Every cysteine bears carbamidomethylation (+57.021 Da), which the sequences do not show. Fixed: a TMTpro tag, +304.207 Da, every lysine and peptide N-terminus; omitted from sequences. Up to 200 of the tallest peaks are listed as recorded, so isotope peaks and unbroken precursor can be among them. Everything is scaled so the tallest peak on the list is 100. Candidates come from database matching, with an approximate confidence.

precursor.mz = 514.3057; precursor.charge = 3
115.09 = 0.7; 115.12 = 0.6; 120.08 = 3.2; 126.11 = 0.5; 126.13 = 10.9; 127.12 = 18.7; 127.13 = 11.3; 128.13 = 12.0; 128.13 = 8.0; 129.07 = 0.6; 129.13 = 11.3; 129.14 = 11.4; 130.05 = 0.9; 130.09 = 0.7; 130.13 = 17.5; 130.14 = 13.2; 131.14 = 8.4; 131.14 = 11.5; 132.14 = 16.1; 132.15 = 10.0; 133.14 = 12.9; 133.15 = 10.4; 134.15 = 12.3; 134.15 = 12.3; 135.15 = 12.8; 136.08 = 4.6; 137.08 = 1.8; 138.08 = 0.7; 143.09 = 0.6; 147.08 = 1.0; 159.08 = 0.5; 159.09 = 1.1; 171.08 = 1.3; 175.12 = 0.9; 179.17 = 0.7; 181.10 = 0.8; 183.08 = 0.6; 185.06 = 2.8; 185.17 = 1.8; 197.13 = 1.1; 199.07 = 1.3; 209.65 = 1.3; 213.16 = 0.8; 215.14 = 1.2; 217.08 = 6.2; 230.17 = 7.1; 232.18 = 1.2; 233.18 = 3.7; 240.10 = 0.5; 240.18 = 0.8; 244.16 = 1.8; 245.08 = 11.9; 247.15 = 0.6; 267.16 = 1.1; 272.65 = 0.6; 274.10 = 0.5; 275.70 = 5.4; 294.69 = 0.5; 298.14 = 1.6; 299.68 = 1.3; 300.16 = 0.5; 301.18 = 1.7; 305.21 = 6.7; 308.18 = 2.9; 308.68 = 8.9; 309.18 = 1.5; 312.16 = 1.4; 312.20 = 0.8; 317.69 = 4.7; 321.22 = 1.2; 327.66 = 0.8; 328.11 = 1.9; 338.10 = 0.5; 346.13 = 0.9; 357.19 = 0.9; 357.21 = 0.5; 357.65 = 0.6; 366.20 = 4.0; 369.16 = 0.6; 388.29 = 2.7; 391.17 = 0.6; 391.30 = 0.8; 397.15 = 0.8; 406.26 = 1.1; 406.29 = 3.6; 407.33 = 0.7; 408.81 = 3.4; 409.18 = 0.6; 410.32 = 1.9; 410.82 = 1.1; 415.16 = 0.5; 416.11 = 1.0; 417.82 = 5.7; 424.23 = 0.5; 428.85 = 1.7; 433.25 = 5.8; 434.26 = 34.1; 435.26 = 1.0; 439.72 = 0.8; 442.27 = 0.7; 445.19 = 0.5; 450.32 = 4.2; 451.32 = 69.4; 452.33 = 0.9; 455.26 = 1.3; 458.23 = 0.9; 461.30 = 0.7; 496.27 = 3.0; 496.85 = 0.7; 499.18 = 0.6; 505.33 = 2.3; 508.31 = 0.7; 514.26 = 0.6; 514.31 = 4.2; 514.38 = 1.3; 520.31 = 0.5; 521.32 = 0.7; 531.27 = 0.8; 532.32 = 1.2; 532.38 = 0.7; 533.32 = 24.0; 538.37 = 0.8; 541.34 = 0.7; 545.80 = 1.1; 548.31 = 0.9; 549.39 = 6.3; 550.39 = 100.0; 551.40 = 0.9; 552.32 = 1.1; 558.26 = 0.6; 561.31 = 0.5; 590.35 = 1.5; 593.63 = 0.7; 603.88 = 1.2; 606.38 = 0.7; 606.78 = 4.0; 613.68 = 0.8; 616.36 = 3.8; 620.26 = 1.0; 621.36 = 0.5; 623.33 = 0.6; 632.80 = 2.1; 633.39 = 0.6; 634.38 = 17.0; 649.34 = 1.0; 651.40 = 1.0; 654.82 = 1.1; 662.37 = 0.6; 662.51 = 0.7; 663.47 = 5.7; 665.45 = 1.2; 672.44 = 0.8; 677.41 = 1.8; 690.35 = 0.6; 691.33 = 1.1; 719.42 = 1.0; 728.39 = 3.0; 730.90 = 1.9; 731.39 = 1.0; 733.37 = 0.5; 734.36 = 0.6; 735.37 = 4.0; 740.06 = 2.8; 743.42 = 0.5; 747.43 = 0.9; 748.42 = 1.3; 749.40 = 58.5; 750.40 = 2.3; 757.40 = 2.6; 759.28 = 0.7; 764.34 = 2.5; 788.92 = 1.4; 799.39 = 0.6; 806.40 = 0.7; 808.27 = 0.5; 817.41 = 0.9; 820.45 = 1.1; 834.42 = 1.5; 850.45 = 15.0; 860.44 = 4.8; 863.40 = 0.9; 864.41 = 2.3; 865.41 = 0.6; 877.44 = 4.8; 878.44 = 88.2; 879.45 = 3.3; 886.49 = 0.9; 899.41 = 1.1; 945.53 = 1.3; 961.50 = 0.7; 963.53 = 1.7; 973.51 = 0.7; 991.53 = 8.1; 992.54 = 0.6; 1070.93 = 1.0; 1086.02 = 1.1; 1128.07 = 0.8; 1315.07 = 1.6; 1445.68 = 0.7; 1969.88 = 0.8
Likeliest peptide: EVTDEIVK
Reliability: very high
PTMs: only the fixed ones; Calculated mass: 1539.9005 Da; Mass error: -3.4 ppm; Explained intensity: 76%; Bonds covered: 7 of 7; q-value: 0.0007; Protein: Tryptophan--tRNA ligase, cytoplasmic (WARS1, P23381); Protein positions: 451-458; Species: Homo sapiens
Matched peaks: tag reporter at 126.13; tag reporter at 127.12; tag reporter at 127.13; tag reporter at 128.13; tag reporter at 128.13; tag reporter at 129.13; tag reporter at 129.14; tag reporter at 130.13; tag reporter at 130.14; tag reporter at 131.14; tag reporter at 131.14; tag reporter at 132.14; tag reporter at 132.15; tag reporter at 133.14; tag reporter at 133.15; tag reporter at 134.15; tag reporter at 134.15; tag reporter at 135.15; internal TD-H2O at 199.07; internal TD at 217.08; internal DE at 245.08; y2 2+ at 275.70; cleaved tag at 305.21; a1 at 406.26; b1 at 434.26; b1 isotope at 435.26; internal VTDE at 445.19; y1 at 451.32; a2 at 505.33; precursor-H2O 3+ at 508.31; precursor 3+ at 514.31; y2-H2O at 532.38; b2 at 533.32; y2 at 550.39; y2 isotope at 551.40; a3 at 606.38; b3-H2O at 616.36; b3 at 634.38; y3 at 663.47; b4-H2O at 731.39; b4 at 749.40; b4 isotope at 750.40; a5 at 850.45; b5-H2O at 860.44; b5 at 878.44; b5 isotope at 879.45; a6 at 963.53; b6-H2O at 973.51; b6 at 991.53

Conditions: Sample: Homo sapiens. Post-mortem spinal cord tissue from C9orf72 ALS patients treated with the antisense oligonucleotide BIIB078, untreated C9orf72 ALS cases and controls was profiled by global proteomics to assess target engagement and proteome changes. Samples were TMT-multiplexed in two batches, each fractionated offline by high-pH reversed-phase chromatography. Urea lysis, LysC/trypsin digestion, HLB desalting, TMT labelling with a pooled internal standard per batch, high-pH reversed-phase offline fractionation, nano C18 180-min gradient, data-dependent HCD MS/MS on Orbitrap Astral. Sample details: run type: fraction series; material: spinal cord tissue; extract: high-pH reversed-phase peptide fraction; fraction: 54. Enzyme: trypsin. Instrument: Orbitrap Astral (fragmentation by HCD).